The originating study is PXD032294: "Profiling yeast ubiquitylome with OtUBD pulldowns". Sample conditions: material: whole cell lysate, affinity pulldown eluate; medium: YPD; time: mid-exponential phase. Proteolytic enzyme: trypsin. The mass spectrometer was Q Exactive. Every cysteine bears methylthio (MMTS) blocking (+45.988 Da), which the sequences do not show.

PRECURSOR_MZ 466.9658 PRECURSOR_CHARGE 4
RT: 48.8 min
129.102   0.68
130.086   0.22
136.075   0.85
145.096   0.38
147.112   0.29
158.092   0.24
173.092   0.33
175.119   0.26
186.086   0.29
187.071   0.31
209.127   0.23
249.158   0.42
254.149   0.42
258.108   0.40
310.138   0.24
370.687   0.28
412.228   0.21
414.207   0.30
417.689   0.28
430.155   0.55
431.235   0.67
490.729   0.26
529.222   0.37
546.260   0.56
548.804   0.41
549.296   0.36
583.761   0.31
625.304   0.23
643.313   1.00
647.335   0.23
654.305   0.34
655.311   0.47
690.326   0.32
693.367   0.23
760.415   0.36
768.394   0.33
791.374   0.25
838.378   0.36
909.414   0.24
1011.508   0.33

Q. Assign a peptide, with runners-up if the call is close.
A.
#1 NAEDVVAGEAASSDHHQK: 99%

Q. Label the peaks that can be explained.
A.
y1-H2O 129.102
y1-NH3 130.086
y1 147.112
a2 158.092
b2 186.086
AGE internal 258.108
y3 412.228
b4 430.155
y9++ 490.729
b5 529.222
y11++ 583.761
y7 838.378
y8 909.414

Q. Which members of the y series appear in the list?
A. y1, y3, y7, y8, y9 and y11.